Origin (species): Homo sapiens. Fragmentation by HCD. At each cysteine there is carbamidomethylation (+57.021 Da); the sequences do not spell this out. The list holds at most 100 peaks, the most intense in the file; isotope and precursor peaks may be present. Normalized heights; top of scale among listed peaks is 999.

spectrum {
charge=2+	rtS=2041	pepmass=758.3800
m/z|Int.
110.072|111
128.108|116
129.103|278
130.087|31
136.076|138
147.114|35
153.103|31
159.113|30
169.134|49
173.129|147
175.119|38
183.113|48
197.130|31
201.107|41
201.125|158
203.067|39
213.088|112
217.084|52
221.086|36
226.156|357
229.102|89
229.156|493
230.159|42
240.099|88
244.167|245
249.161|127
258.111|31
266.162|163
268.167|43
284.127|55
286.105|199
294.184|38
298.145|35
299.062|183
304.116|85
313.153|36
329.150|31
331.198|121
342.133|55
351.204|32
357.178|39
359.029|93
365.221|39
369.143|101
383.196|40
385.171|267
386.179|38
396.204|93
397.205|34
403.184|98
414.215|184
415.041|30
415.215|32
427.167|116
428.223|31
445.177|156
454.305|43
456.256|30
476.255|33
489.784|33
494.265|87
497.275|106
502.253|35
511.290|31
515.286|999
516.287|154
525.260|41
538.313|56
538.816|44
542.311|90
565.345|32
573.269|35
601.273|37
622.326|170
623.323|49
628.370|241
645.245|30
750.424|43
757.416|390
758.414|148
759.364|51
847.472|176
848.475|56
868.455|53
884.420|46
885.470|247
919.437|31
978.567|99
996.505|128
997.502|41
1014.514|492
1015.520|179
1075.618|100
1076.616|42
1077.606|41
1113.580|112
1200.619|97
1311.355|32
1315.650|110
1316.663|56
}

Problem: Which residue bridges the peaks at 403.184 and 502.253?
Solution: gap=99.069; residue=valine (V); residue mass=99.068

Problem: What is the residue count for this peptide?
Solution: Its length is 14 residues.

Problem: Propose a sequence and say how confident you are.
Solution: VTDSVEQELPSSPK
Assignment confidence: 90%

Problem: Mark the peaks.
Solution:
- 129.103: y1-H2O
- 130.087: y1-NH3
- 147.114: y1
- 173.129: a2
- 183.113: b2-H2O
- 201.125: b2
- 226.156: y2-H2O
- 244.167: y2
- 286.105: int(TDS-H2O)
- 304.116: int(TDS)
- 331.198: y3
- 357.178: int(VEQ)
- 385.171: b4-H2O
- 386.179: b4-H2O iso1
- 403.184: b4
- 497.275: y5-H2O
- 502.253: b5
- 515.286: y5
- 516.287: y5 iso1
- 628.370: y6
- 885.470: y8
- 996.505: y9-H2O
- 997.502: y9-H2O iso1
- 1014.514: y9
- 1015.520: y9 iso1
- 1113.580: y10
- 1200.619: y11
- 1315.650: y12
- 1316.663: y12 iso1
Likely interfering peptide: YIHKPTNPDEPPVAEQPKPL, charge 3, m/z 757.40; its peaks: y2 229.156, b3 414.215, y4 454.305, b4 542.311, y9 978.567, y10 1075.618